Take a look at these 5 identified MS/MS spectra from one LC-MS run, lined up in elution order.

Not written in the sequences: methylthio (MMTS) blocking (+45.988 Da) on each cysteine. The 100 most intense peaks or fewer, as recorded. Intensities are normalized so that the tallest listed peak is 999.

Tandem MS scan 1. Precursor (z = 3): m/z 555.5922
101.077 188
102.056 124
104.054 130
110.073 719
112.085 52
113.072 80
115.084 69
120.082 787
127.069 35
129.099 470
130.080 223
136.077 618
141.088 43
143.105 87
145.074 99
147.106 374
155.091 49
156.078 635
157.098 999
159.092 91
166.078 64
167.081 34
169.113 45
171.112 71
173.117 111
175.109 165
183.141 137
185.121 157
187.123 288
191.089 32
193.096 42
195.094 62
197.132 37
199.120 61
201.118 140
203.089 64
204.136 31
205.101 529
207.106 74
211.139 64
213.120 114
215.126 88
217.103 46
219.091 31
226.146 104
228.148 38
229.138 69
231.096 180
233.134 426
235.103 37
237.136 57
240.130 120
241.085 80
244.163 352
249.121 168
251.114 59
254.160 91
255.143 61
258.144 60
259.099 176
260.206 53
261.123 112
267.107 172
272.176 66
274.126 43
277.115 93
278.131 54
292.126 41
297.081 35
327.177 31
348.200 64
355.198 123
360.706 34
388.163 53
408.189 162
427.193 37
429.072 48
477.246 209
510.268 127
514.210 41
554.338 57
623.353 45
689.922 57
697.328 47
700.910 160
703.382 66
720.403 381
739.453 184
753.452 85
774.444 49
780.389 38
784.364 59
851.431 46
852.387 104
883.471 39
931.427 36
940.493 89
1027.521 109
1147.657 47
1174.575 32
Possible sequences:
* TMEEFSGYPIHEPK (99%)
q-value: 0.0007
Precursor neutral mass: 1663.755 Da
Order taken from the database: T1-E4, H11-E12, P13-K14
Assignments:
mz,ion
102.056,immonium E
104.054,immonium M
110.073,immonium H
120.082,immonium F
136.077,immonium Y
205.101,a2
244.163,y2
355.198,y3-H2O
360.706,y6 2+
477.246,int. PIHE
510.268,y4
623.353,y5
703.382,y6-NH3
720.403,y6
883.471,y7
940.493,y8
1027.521,y9
1174.575,y10

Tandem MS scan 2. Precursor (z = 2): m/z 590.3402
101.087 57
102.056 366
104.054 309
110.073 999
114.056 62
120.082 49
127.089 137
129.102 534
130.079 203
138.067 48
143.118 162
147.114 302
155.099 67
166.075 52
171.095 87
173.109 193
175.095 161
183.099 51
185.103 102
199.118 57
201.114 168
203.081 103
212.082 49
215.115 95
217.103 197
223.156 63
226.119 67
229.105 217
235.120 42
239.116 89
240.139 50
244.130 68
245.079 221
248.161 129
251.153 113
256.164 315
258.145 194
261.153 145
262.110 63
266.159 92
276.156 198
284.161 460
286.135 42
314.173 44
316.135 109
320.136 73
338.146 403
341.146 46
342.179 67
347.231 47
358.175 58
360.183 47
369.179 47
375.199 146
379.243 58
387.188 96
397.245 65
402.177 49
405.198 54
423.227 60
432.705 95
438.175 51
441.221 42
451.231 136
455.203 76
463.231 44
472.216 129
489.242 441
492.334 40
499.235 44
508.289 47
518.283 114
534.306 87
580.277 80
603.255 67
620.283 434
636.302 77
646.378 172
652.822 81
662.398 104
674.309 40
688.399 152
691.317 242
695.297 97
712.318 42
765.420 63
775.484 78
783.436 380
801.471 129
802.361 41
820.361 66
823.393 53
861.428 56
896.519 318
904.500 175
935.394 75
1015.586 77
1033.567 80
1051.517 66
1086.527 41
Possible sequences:
* (ac)-AGIIHKIEEK (99%)
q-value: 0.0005
Precursor neutral mass: 1178.666 Da
Order taken from the database: G2-I3
Assignments:
mz,ion
102.056,immonium E
110.073,immonium H
114.056,b1
129.102,y1-H2O
147.114,y1
256.164,a3
258.145,y2-H2O
276.156,y2
284.161,b3
379.243,b7-H2O 2+
387.188,y3-H2O
397.245,b4
405.198,y3
492.334,int. IIHK
508.289,int. HKIE
518.283,y4
534.306,b5
646.378,y5
662.398,b6
765.420,y6-H2O
775.484,b7
783.436,y6
896.519,y7
1033.567,b9

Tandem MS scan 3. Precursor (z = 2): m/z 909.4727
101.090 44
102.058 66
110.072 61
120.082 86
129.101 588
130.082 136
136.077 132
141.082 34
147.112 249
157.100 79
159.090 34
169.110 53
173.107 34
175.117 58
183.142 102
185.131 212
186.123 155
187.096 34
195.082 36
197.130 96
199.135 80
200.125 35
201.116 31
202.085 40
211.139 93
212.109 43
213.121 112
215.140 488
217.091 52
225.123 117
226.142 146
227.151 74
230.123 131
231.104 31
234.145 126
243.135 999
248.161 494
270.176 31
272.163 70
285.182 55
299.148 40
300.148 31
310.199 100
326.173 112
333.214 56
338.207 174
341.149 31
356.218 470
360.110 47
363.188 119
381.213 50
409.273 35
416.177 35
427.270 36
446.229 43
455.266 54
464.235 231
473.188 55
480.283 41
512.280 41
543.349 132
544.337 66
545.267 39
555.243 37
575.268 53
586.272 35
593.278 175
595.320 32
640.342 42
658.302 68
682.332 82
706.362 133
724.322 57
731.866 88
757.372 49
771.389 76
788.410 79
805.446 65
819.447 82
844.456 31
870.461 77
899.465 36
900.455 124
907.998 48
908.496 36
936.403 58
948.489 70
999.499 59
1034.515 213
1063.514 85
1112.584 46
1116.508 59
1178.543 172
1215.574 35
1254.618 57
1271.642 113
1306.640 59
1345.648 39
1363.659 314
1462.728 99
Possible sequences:
* ELLVGKDDELLETDTK (99%)
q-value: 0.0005
Precursor neutral mass: 1816.931 Da
Order taken from the database: E1-L2
Assignments:
mz,ion
129.101,y1-H2O
147.112,y1
186.123,int. GK
215.140,a2
225.123,b2-H2O
243.135,b2
248.161,y2
338.207,b3-H2O
356.218,b3
363.188,y3
416.177,int. GKDD
446.229,y4-H2O
464.235,y4
473.188,int. DDEL
575.268,y5-H2O
593.278,y5
682.332,y12 2+
706.362,y6
731.866,y13 2+
788.410,y14 2+
819.447,y7
870.461,b8
948.489,y8
999.499,b9
1063.514,y9
1112.584,b10
1178.543,y10
1306.640,y11
1345.648,y12-H2O
1363.659,y12
1462.728,y13

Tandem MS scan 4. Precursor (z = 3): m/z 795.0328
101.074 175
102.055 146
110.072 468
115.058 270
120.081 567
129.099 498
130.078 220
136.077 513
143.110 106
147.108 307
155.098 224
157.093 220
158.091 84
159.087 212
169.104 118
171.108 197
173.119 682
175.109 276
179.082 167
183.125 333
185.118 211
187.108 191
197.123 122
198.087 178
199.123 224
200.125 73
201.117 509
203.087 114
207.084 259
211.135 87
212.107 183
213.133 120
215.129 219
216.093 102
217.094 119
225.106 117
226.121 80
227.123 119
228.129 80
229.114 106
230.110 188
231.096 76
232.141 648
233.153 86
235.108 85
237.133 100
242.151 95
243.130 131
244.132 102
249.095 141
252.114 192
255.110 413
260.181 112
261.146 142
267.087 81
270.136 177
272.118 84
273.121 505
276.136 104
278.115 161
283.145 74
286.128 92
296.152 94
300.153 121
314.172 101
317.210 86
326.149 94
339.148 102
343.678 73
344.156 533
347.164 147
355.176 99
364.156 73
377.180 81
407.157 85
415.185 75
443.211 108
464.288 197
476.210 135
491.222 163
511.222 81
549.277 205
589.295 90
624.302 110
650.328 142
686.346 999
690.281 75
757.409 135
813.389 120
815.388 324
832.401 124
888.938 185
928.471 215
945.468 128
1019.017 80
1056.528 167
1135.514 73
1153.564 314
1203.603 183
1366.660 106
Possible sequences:
* LSSDTFDGGHYFQIEPIEDGR (99%)
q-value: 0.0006
Precursor neutral mass: 2382.077 Da
Order taken from the database: S2-H10, G20-R21
Assignments:
mz,ion
102.055,immonium E
110.072,immonium H
120.081,immonium F
136.077,immonium Y
158.091,y1-NH3
232.141,y2
343.678,y6 2+
347.164,y3
415.185,int. IEDG
476.210,y4
589.295,y5
686.346,y6
815.388,y7
928.471,y8
1056.528,y9
1135.514,y20 2+
1203.603,y10
1366.660,y11

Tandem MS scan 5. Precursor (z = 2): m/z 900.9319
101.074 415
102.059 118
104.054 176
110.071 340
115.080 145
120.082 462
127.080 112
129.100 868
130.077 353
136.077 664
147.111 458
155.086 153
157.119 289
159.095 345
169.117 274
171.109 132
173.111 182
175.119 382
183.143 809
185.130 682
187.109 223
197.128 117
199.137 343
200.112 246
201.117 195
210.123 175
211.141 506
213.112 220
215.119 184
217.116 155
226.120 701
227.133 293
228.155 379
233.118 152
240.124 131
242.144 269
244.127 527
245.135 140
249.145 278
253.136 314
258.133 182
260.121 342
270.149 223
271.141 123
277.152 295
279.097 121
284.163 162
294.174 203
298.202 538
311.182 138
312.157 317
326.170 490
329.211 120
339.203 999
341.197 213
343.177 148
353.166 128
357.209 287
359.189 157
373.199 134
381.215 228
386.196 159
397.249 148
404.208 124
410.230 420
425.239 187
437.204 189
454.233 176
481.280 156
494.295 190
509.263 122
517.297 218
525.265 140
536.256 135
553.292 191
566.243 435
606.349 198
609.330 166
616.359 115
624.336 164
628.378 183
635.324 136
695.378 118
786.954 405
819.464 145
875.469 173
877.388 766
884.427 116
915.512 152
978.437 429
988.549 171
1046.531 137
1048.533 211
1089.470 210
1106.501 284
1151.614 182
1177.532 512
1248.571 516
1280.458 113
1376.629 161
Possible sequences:
* VDPLQAAQTPVDEMMR (99%)
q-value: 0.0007
Precursor neutral mass: 1799.849 Da
Order taken from the database: V1-P3, P10-D12
Assignments:
mz,ion
104.054,immonium M
175.119,y1
187.109,a2
284.163,a3
312.157,b3
425.239,b4
437.204,y3
553.292,b5
566.243,y4
624.336,b6
695.378,b7
877.388,y7
978.437,y8
1089.470,y9-NH3
1106.501,y9
1177.532,y10
1248.571,y11
1376.629,y12

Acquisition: The sample analysed here came from Solanum tuberosum. Lyophilized tuber tissue solubilized in ammonium bicarbonate/SDS, acetone precipitated, Lys-C and trypsin digested; nanoACQUITY BEH C18 nano-LC (5-35% acetonitrile, 180 min) coupled to Q Exactive, data-dependent MS/MS. The protease used was trypsin. Measured on Q Exactive.